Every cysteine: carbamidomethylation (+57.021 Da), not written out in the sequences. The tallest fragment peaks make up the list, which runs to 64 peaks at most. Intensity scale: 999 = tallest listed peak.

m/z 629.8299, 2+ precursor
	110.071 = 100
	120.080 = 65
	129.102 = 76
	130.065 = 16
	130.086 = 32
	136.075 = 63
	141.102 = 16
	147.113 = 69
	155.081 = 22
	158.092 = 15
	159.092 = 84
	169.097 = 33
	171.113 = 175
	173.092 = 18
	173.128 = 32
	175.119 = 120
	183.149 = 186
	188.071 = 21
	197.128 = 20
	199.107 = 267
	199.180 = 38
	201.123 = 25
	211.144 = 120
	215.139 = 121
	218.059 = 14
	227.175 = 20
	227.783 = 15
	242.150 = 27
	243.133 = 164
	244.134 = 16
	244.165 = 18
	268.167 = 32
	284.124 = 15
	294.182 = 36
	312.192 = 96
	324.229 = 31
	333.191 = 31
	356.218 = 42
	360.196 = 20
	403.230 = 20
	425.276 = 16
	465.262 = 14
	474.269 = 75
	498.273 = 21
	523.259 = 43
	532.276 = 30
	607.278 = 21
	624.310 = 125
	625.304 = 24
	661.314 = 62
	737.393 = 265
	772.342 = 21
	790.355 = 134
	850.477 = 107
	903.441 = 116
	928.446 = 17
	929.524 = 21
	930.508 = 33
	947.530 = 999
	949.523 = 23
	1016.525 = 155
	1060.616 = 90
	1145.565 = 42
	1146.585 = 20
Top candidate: IQ[+0.9840]LLEEELDR
Confidence: very high
Elemental formula: C54H91N13O21 | Precursor mass error: -0.0 ppm | Matched intensity: 22% | Source protein: Tropomyosin alpha-4 chain (Tpm4, Q6IRU2) | Order not shown by the fragments: L8-D9
Ions assigned:
| m/z | ion |
|---|---|
| 175.119 | y1 |
| 403.230 | y3 |
| 532.276 | y4 |
| 661.314 | y5 |
| 790.355 | y6 |
| 903.441 | y7 |
| 1016.525 | y8 |
| 1145.565 | y9 |
| 243.133 | b2 |
| 356.218 | b3 |
| 158.092 | y1-17 |
| 772.342 | y6-18 |
| 215.139 | a2 |

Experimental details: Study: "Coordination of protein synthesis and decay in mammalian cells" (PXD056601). Species of origin: Mus musculus. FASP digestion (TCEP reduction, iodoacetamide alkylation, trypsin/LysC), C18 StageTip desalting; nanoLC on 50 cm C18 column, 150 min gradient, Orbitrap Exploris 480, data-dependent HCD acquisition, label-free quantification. Proteins were proteolysed with trypsin. Mass spectrometer Orbitrap Exploris 480, fragmentation HCD.